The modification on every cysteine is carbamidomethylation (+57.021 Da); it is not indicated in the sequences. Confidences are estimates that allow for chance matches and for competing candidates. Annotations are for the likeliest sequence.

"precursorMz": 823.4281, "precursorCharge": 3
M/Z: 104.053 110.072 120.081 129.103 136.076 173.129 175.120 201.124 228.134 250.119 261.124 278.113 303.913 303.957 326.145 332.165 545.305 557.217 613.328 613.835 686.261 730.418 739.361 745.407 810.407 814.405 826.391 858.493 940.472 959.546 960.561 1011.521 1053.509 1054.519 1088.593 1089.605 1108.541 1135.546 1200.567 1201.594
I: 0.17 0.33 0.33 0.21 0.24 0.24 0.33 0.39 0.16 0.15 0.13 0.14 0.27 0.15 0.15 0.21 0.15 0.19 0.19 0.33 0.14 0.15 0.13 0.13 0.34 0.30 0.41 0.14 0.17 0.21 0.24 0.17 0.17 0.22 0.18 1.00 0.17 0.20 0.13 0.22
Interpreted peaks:
  175.120 y1 +R
  730.418 y7
  1089.605 y10 +PYV
  545.305 y10++
  810.407 b8
  1135.546 b11 +PNN
  326.145 int(PNN)
  104.053 immonium M
  136.076 immonium Y
Peptide candidates: {"IGEDPQGIPNNLMPYVSQVAIGR": 0.60}

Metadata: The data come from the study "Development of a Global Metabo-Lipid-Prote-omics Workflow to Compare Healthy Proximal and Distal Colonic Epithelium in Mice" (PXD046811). The sample was prepared from Mus musculus. Conditions of this sample: genotype: wild type; health: healthy. Digest: trypsin. Instrument: Q Exactive HF-X; fragmentation: HCD.